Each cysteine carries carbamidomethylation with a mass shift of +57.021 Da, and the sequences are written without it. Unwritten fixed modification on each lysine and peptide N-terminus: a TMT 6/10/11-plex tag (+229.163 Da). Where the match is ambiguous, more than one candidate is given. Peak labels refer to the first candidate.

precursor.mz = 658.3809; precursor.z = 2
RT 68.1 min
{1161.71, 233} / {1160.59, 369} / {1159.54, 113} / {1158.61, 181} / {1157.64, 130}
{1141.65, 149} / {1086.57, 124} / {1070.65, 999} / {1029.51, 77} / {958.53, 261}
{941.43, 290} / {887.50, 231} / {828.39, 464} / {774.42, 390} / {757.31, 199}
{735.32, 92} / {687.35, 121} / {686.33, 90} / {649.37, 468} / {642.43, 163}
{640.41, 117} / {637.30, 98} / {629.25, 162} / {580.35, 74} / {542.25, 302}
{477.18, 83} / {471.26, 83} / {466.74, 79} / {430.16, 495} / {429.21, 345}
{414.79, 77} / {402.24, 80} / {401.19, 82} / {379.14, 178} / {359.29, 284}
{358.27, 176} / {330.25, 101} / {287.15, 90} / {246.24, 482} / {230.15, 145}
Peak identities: 246.24 y2 +AR | 687.35 y7 | 774.42 y8 +S | 887.50 y9 +I | 958.53 y10 +A | 1029.51 y11 +A | 287.15 b1 +G | 358.27 b2 +A | 429.21 b3 +A | 542.25 b4 +I | 629.25 b5 +S | 686.33 b6 +G | 828.39 b8 +AA | 1070.65 b10 +LE | 1141.65 b11 +A | 330.25 a2 | 401.19 a3 | 757.31 b7 or y8-NH3 | 941.43 b9 or y10-NH3 | 649.37 p-H2O 2+
Candidates:
- GAAISGAALEAR, almost certain
Elemental formula: C53[13C]4H99N16[15N]O18 | Monoisotopic mass: 1314.7459 Da | Share of listed intensity explained: 63% | Backbone bonds with an ion: 9 of 11 | Organism: Paratrimastix pyriformis | Observed mass: 1314.747 Da | Residues the ladder does not order: L9-E10

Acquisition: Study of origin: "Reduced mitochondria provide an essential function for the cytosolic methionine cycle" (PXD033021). Material from Paratrimastix pyriformis was analysed. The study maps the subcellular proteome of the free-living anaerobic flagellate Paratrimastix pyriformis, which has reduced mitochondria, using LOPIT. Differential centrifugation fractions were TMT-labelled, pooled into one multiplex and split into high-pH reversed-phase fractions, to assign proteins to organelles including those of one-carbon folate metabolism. Sample details: material: cells; tmt channels: differential centrifugation subcellular fractions (LOPIT). The protease used was trypsin. Run on Orbitrap Fusion, fragmented with CID. MS2 resolution: low (0.5 m/z tolerance).